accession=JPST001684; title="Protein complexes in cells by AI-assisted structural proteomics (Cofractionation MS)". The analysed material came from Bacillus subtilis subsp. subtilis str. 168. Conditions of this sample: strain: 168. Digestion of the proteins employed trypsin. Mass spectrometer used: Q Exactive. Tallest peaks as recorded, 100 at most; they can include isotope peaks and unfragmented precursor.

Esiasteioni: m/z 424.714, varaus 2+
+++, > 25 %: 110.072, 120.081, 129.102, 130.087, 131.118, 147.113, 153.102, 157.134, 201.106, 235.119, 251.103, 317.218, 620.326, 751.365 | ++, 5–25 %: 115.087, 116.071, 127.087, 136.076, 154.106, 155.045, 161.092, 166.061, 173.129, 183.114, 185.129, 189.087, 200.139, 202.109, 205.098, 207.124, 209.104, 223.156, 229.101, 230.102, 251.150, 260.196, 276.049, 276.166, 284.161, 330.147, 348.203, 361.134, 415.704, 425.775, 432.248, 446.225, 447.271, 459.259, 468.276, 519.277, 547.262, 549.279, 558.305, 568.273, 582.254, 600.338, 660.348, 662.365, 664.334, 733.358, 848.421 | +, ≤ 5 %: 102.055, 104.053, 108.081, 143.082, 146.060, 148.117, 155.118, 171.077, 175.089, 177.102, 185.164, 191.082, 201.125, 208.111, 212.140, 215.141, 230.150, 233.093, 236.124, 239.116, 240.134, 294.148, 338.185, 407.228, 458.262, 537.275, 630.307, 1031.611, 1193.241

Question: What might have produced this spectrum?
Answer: PMTSDGLK
Certainty: confident

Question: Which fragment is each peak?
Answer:
  104.053 immonium M
  129.102 y1-H2O
  130.087 y1-NH3
  147.113 y1
  148.117 y1 13C
  201.106 a2
  202.109 a2 13C
  208.111 y4-NH3++
  229.101 b2
  260.196 y2
  317.218 y3
  330.147 b3
  361.134 int. TSDG
  415.704 parent-H2O++
  432.248 y4
  519.277 y5
  620.326 y6
  733.358 y7-H2O
  751.365 y7
  848.421 parent

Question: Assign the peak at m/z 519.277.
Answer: The ion observed at m/z 519.277 is y5. It represents the last 5 residues (SDGLK), charge 1+.

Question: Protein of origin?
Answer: Transaldolase (tal, P19669), residues 86 to 93.